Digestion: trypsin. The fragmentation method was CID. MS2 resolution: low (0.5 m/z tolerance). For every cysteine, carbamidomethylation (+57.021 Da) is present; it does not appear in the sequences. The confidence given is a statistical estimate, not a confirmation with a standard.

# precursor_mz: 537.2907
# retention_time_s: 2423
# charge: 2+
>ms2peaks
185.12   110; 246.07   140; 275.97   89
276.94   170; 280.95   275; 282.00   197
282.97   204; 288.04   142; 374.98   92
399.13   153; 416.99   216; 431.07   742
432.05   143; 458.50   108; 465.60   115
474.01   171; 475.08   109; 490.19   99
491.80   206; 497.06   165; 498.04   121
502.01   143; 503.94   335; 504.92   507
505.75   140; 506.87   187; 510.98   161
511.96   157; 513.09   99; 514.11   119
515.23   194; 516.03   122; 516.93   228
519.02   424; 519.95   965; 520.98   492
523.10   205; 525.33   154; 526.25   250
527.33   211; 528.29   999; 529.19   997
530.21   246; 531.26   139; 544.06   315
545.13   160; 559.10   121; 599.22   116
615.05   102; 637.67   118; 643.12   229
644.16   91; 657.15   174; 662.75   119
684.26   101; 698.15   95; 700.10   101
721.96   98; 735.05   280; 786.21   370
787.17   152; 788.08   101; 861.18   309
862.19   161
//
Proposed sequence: WTEIIGQAR (99%)
PTMs: none; Elemental formula: C48H76N14O14; Mass error: +0.3 ppm; Intensity explained: 27%; Backbone bonds with an ion: 6 of 8
Explained peaks: [(246.07, "y2+"), (288.04, "b2+"), (399.13, "b3-H2O+"), (416.99, "b3+"), (431.07, "y4+"), (432.05, "y4+ M+1"), (528.29, "precursor-H2O++"), (544.06, "y5+"), (643.12, "b5+"), (644.16, "b5+ M+1"), (657.15, "y6+"), (700.10, "b6+"), (786.21, "y7+"), (787.17, "y7+ M+1")]